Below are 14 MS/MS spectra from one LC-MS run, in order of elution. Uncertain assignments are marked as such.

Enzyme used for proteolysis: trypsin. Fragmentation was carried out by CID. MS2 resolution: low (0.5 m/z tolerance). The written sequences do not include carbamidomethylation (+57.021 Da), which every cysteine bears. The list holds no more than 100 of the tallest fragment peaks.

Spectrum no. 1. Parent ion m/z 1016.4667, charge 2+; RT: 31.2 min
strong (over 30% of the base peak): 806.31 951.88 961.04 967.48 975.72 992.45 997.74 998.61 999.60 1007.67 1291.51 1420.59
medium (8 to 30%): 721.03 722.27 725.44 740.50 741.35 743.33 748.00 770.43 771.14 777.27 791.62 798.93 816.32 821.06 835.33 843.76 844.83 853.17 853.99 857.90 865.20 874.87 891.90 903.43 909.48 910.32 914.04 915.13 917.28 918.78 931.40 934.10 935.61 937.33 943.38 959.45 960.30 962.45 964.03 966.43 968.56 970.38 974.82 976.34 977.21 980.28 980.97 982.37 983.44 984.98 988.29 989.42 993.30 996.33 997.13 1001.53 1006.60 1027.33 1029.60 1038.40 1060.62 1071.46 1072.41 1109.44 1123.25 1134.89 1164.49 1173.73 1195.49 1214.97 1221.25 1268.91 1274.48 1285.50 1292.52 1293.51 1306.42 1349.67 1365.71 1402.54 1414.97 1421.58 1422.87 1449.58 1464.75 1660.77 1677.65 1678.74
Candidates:
#1 KPQQEEPAYGSGYGSGYGR selected as M+1: 0.90
Bonds covered: 6 of 18
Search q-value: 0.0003
Ions assigned:
m/z 1291.51: y13+
m/z 951.88: y18++
m/z 1420.59: y14+
m/z 1292.52: y13+ 13C
m/z 1677.65: y16+
m/z 960.30: y10+
m/z 903.43: y9+ or y17++
m/z 1678.74: y16+ 13C
m/z 1421.58: y14+ 13C
m/z 816.32: y8+
m/z 1274.48: y13-NH3+
m/z 1071.46: b9+
m/z 1402.54: y14-H2O+

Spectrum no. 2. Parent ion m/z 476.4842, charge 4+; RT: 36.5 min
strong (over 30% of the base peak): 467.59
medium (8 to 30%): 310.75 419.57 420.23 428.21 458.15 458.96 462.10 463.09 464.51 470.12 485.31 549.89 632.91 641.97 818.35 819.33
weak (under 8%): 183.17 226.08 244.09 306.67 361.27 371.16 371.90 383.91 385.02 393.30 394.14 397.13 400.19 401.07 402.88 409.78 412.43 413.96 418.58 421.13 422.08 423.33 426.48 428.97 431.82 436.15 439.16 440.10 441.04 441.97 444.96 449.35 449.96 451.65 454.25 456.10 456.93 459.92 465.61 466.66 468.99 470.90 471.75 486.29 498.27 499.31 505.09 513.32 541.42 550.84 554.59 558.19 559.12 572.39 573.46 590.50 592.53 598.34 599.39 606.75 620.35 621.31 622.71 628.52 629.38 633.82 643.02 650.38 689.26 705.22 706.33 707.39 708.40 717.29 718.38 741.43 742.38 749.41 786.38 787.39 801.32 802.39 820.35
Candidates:
#1 RFGHNEIDEPSFTQPK selected as M+1: 0.99
Bonds covered: 8 of 15
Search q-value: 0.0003
Ions assigned:
m/z 467.59: y8++
m/z 428.21: b7++ or b11+++
m/z 549.89: b9++
m/z 485.31: b8++
m/z 641.97: b11++
m/z 632.91: b11-H2O++
m/z 310.75: y5++
m/z 244.09: y2+
m/z 620.35: y5+
m/z 741.43: b6+
m/z 498.27: b4+
m/z 361.27: b3+
m/z 707.39: y6+
m/z 742.38: b6+ 13C

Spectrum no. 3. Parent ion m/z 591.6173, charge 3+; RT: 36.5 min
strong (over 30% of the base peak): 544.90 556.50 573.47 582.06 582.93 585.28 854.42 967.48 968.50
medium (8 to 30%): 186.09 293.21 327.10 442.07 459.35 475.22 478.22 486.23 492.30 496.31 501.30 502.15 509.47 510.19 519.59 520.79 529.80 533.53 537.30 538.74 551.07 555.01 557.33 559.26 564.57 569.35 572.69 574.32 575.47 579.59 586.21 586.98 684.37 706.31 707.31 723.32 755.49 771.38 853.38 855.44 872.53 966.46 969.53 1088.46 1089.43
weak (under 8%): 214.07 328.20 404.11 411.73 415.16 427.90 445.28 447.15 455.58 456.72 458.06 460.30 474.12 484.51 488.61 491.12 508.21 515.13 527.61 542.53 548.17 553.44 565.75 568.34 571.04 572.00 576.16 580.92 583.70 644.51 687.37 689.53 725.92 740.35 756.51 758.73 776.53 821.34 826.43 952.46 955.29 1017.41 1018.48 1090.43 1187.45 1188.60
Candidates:
#1 VMGAAADASDGAAVPANAGR selected as M+1: 0.99
Bonds covered: 8 of 19
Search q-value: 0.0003
Ions assigned:
m/z 585.28: y6+
m/z 544.90: b13++
m/z 586.21: y6+ 13C
m/z 1088.46: b13+
m/z 501.30: b6+
m/z 509.47: b12++
m/z 293.21: y6++
m/z 755.49: y8+
m/z 707.31: y16++
m/z 1089.43: b13+ 13C
m/z 502.15: b6+ 13C
m/z 684.37: y7+
m/z 687.37: b8+
m/z 568.34: y6-NH3+
m/z 826.43: y9+
m/z 756.51: y8+ 13C
m/z 445.28: b10++
m/z 1187.45: b14+
m/z 1017.41: b12+

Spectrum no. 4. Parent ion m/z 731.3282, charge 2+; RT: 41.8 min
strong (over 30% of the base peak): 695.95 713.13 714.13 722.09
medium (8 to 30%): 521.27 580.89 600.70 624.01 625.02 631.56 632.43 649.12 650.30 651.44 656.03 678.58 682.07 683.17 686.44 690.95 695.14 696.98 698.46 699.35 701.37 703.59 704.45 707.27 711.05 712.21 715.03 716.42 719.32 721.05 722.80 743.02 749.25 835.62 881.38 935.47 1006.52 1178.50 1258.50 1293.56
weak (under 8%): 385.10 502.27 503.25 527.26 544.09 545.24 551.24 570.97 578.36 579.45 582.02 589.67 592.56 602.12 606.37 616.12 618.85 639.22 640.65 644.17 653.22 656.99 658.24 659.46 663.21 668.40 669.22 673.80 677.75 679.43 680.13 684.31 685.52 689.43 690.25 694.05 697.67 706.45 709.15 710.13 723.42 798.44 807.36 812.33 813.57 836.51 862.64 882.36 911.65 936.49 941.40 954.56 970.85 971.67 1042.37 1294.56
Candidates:
#1 APN[Deamidated]GDAWVETTDGK: 0.98
Mass error: -0.1 ppm
Bonds covered: 10 of 13
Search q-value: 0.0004
Ions assigned:
m/z 695.95: y13++
m/z 713.13: b7+
m/z 722.09: precursor-H2O++
m/z 1293.56: y12+
m/z 749.25: y7+
m/z 935.47: y8+
m/z 650.30: y6+
m/z 1006.52: y9+
m/z 1178.50: y11+
m/z 521.27: y5+
m/z 1258.50: b12+
m/z 503.25: y5-H2O+
m/z 1294.56: y12+ 13C
m/z 941.40: b9+
m/z 936.49: y8+ 13C
m/z 1042.37: b10+
m/z 527.26: b6+
m/z 812.33: b8+

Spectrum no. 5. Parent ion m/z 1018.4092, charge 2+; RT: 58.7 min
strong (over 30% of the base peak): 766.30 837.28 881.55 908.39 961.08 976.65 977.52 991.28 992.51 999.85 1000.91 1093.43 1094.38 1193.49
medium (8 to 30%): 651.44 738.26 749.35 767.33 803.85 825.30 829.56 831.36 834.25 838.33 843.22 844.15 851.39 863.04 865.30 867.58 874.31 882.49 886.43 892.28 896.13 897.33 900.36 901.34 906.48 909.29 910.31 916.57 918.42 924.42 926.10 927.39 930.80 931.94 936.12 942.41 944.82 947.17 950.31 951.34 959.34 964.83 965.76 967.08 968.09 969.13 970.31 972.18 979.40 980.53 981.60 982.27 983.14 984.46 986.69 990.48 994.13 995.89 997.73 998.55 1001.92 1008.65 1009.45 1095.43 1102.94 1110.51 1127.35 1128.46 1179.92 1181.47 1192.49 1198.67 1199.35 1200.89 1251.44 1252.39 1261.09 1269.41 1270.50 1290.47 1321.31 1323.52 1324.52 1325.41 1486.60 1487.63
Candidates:
#1 SSVCDYMVNAAADDEEMK selected as M+1: 0.99
Bonds covered: 9 of 17
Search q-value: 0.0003
Ions assigned:
m/z 1093.43: y10+
m/z 1094.38: y10+ 13C
m/z 837.28: y7+
m/z 908.39: y8+
m/z 766.30: y6+
m/z 881.55: y15++
m/z 1127.35: b10+
m/z 979.40: y9+
m/z 1192.49: y11+
m/z 909.29: y8+ 13C
m/z 838.33: y7+ 13C
m/z 1323.52: y12+
m/z 1324.52: y12+ 13C
m/z 924.42: b8-H2O+
m/z 942.41: b8+
m/z 767.33: y6+ 13C
m/z 1128.46: b10+ 13C
m/z 825.30: b7-H2O+
m/z 1487.63: y13+ 13C
m/z 1181.47: b11-NH3+
m/z 1486.60: y13+
m/z 843.22: b7+
m/z 1269.41: b12+
m/z 1270.50: b12+ 13C
m/z 1251.44: b12-H2O+

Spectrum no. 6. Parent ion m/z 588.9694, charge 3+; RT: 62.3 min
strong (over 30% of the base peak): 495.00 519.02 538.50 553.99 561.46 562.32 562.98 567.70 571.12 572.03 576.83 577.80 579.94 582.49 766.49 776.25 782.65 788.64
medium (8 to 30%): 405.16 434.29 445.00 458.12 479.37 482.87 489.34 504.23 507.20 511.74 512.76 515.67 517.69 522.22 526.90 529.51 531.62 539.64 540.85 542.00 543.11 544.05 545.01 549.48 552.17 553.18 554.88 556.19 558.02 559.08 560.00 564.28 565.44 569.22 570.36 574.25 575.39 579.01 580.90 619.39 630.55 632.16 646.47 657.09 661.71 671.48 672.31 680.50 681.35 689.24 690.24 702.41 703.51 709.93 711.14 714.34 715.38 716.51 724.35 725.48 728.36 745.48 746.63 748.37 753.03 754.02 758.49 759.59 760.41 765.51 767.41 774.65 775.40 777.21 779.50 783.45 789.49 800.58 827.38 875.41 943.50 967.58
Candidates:
#1 STAGGQILFLSGQVDDR selected as M+1: 0.99
Bonds covered: 10 of 16
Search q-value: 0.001
Ions assigned:
m/z 519.02: y9++
m/z 495.00: b10++
m/z 776.25: y7+
m/z 788.64: y15++
m/z 538.50: b11++
m/z 689.24: y6+
m/z 575.39: y10++
m/z 405.16: y3+
m/z 728.36: b8+
m/z 632.16: y5+ or y11++
m/z 680.50: b14++
m/z 753.03: y14++
m/z 504.23: y4+
m/z 875.41: b9+
m/z 724.35: y13++

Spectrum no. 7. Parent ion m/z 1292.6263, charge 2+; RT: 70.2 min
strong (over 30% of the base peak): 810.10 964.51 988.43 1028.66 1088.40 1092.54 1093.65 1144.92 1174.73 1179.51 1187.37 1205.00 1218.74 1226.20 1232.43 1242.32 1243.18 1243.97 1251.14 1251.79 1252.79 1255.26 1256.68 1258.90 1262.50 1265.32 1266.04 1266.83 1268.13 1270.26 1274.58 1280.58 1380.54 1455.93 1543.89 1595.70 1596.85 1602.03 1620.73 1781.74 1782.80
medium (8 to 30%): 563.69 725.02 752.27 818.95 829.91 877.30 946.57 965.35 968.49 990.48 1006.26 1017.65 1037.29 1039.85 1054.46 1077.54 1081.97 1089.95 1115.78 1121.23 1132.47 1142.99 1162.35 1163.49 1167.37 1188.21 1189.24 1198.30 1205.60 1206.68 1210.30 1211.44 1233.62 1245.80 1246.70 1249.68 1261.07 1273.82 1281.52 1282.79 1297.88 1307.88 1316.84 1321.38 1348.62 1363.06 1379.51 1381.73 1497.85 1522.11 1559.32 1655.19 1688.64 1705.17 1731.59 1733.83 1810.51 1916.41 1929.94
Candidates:
#1 VAEELIFGESEVTSGASSDLSQATR selected as M+1: 0.99
Bonds covered: 8 of 24
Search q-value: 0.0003
Ions assigned:
m/z 964.51: y9+
m/z 1092.54: y11+
m/z 1179.51: y12+
m/z 1093.65: y11+ 13C
m/z 988.43: b9+
m/z 1781.74: y18+
m/z 1782.80: y18+ 13C
m/z 1280.58: y13+
m/z 1595.70: y16+
m/z 877.30: y8+
m/z 1281.52: y13+ 13C
m/z 1379.51: y14+
m/z 965.35: y9+ 13C

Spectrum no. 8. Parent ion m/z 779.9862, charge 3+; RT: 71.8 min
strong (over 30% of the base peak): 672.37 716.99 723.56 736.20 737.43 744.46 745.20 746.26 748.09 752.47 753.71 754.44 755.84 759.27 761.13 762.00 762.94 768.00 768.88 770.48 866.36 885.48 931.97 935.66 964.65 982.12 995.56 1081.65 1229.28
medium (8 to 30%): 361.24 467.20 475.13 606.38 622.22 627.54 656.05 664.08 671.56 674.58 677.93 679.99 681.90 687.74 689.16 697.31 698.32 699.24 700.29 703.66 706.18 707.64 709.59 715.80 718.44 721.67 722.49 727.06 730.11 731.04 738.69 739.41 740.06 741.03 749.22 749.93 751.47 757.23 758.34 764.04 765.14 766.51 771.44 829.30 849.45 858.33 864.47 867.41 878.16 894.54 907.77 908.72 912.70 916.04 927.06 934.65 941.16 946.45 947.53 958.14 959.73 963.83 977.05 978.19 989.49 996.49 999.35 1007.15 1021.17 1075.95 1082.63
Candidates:
#1 VPGDEEEDGADDLEDEFNWR selected as M+1: 0.90
Bonds covered: 9 of 19
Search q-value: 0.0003
Ions assigned:
m/z 866.36: y6+
m/z 931.97: b17++
m/z 736.20: b14++
m/z 1081.65: b19++
m/z 995.56: y7+
m/z 1229.28: b12+
m/z 475.13: y3+
m/z 622.22: y4+
m/z 361.24: y2+
m/z 996.49: y7+ 13C
m/z 999.35: b10+
m/z 751.47: y5+
m/z 858.33: b16++
m/z 867.41: y6+ 13C

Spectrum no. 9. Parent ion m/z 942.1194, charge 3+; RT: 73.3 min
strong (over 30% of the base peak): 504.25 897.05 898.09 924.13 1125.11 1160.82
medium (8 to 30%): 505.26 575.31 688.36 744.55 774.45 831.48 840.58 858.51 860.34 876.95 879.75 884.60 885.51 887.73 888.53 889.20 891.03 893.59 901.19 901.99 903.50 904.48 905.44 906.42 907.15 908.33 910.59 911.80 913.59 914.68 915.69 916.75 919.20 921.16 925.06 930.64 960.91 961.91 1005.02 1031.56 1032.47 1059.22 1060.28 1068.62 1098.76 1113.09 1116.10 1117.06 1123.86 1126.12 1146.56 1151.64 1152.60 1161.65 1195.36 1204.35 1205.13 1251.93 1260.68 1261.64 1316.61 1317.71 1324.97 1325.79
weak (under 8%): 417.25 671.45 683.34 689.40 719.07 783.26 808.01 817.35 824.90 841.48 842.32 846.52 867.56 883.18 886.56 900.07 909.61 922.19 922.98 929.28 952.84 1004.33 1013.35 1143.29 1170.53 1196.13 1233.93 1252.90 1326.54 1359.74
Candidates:
#1 RADSVTCETSEEVTNLQSQLASLER selected as M+1: 0.99
Bonds covered: 11 of 24
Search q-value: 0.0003
Ions assigned:
m/z 1160.82: b21++
m/z 504.25: y4+
m/z 897.05: b16++
m/z 1125.11: b20++
m/z 1151.64: b21-H2O++
m/z 1260.68: b23++
m/z 903.50: y8+
m/z 1204.35: b22++
m/z 575.31: y5+
m/z 688.36: y6+
m/z 904.48: y8+ 13C
m/z 1031.56: y9+
m/z 1068.62: b19++
m/z 831.48: b15-H2O++
m/z 1032.47: y9+ 13C
m/z 505.26: y4+ 13C
m/z 774.45: b14-H2O++
m/z 960.91: b17++
m/z 840.58: b15++
m/z 689.40: y6+ 13C
m/z 783.26: b14++
m/z 417.25: y3+
m/z 683.34: b12++
m/z 1359.74: y12+

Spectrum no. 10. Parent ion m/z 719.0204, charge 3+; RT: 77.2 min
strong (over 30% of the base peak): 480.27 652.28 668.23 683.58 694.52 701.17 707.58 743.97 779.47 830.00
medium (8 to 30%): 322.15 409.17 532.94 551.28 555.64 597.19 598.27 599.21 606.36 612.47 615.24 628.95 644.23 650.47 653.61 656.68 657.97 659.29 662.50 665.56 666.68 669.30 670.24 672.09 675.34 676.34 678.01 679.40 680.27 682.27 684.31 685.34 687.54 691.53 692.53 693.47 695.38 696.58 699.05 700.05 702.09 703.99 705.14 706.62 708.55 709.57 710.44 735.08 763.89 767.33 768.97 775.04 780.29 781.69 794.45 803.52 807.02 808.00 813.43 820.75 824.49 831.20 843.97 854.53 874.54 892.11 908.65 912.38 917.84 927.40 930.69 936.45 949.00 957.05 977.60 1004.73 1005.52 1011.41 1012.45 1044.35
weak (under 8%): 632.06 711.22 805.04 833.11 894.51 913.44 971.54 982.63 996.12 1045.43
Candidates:
#1 VIDNVQADGVVNYVAGDMFK selected as M+1: 0.90
Bonds covered: 8 of 19
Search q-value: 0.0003
Ions assigned:
m/z 743.97: b14++
m/z 694.52: b13++
m/z 707.58: y13++
m/z 779.47: b15++
m/z 668.23: y6+
m/z 652.28: b6-NH3+
m/z 597.19: y5+
m/z 767.33: y7+
m/z 650.47: y12++
m/z 1044.35: y9+
m/z 1011.41: b10+
m/z 912.38: b9+ or y8-H2O+
m/z 598.27: y5+ 13C
m/z 971.54: y18++
m/z 894.51: b9-H2O+
m/z 1045.43: y9+ 13C

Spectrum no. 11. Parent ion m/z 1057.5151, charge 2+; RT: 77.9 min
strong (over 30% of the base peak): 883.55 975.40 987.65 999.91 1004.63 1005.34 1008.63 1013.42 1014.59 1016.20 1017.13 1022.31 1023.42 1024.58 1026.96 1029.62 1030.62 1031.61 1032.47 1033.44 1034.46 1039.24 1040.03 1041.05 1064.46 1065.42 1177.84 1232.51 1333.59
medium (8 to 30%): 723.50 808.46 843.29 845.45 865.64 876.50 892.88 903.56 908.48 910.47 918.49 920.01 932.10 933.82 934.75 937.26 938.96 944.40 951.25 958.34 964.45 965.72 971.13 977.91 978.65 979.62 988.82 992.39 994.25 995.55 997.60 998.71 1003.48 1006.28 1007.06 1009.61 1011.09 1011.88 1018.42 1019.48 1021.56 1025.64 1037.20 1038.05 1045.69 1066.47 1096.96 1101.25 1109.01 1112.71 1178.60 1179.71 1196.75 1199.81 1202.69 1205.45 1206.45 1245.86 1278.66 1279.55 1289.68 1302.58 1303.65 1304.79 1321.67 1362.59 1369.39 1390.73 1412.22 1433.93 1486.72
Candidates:
#1 SFATLEWTIPEDAASGVYR selected as M+1: 0.40
Ions assigned:
m/z 1064.46: y10+
m/z 1065.42: y10+ 13C
m/z 1013.42: y18++
m/z 1177.84: y11+
m/z 723.50: y7+
m/z 1278.66: y12+
m/z 1279.55: y12+ 13C
m/z 908.48: a8+
m/z 1390.73: b12+
m/z 918.49: b8-H2O+

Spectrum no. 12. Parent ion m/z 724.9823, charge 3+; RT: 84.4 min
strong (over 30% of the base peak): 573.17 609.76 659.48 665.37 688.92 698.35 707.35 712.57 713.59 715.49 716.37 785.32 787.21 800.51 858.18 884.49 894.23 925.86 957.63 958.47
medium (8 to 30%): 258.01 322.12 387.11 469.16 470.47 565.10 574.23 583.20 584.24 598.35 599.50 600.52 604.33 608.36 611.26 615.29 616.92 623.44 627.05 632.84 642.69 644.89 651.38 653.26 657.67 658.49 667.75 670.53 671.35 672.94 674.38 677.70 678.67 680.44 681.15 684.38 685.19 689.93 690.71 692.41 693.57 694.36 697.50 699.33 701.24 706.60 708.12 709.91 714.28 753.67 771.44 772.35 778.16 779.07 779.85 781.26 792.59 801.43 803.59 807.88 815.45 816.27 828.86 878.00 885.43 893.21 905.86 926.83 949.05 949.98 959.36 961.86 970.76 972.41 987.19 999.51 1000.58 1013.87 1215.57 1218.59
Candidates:
#1 AWEADPTSVDESWDNFFR selected as M+1: 0.99
Bonds covered: 12 of 17
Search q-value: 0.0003
Ions assigned:
m/z 698.35: y5+
m/z 957.63: b9+ or y16++
m/z 573.17: b5+
m/z 884.49: y6+
m/z 858.18: y14++
m/z 925.86: b16++
m/z 800.51: y13++
m/z 699.33: y5+ 13C
m/z 701.24: y11++
m/z 885.43: y6+ 13C
m/z 574.23: b5+ 13C
m/z 771.44: b7+
m/z 469.16: y3+
m/z 608.36: y9++
m/z 322.12: y2+
m/z 583.20: y4+
m/z 644.89: b12++
m/z 999.51: b17++
m/z 1215.57: y9+
m/z 258.01: b2+
m/z 387.11: b3+

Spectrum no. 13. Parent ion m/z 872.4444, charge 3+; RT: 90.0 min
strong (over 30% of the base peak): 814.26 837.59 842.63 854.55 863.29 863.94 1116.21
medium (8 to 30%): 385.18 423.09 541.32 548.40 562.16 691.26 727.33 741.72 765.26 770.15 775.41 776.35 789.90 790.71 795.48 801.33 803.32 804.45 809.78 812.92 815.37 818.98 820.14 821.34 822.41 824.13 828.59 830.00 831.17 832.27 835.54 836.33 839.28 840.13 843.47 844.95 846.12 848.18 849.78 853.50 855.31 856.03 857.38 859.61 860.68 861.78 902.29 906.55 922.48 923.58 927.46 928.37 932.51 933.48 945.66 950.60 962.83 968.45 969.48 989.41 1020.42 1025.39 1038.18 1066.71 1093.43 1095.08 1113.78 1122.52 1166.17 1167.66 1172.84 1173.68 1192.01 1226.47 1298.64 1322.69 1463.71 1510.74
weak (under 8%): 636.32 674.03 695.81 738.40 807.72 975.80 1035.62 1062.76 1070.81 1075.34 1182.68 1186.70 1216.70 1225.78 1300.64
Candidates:
#1 YIWIDLGAGPVDYGPALSGEGVLPR: 0.90
Mass error: -12.1 ppm
Bonds covered: 14 of 24
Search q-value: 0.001
Ions assigned:
m/z 1116.21: b22++
m/z 814.26: y8+ or y16++
m/z 842.63: y17++
m/z 844.95: b16++
m/z 804.45: b6+
m/z 1172.84: b23++
m/z 906.55: y19++
m/z 727.33: y7+
m/z 385.18: y3+
m/z 932.51: b8+
m/z 1463.71: b13+
m/z 989.41: b9+
m/z 541.32: y5+
m/z 691.26: b5+
m/z 927.46: y9+
m/z 1038.18: b20++
m/z 1066.71: b21++
m/z 1020.42: y21++
m/z 765.26: y15++
m/z 1300.64: b12+

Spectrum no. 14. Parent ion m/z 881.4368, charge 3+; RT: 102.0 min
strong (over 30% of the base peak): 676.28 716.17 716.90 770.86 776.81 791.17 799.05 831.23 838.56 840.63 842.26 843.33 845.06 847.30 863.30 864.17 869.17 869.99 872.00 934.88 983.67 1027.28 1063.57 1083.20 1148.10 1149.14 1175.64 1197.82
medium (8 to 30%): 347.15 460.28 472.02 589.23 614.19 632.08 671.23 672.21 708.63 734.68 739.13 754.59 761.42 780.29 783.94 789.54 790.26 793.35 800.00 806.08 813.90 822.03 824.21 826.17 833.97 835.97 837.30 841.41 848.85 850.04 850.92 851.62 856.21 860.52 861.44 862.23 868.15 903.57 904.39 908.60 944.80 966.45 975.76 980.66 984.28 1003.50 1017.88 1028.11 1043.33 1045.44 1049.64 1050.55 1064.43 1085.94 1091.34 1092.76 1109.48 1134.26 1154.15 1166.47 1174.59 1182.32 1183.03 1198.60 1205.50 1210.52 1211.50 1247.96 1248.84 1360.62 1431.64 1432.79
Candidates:
#1 MLNLAQQDFLGEAFCNLSEIVTK selected as M+1: 0.99
Bonds covered: 14 of 22
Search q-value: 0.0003
Ions assigned:
m/z 983.67: b17++
m/z 1148.10: b20++
m/z 676.28: y6+
m/z 1197.82: b21++
m/z 791.17: y14++
m/z 1027.28: b18++
m/z 1063.57: y9+
m/z 716.17: b13++
m/z 1210.52: y10+
m/z 460.28: y4+
m/z 671.23: b6+
m/z 1064.43: y9+ 13C
m/z 1091.34: b19++
m/z 1247.96: b22++
m/z 1431.64: b13+
m/z 1360.62: b12+
m/z 789.54: y7+
m/z 1174.59: b10+
m/z 903.57: y8+
m/z 1432.79: b13+ 13C
m/z 347.15: y3+
m/z 589.23: y5+
m/z 1043.33: b9-H2O+
m/z 1045.44: y9-H2O+
m/z 1211.50: y10+ 13C
m/z 734.68: y13++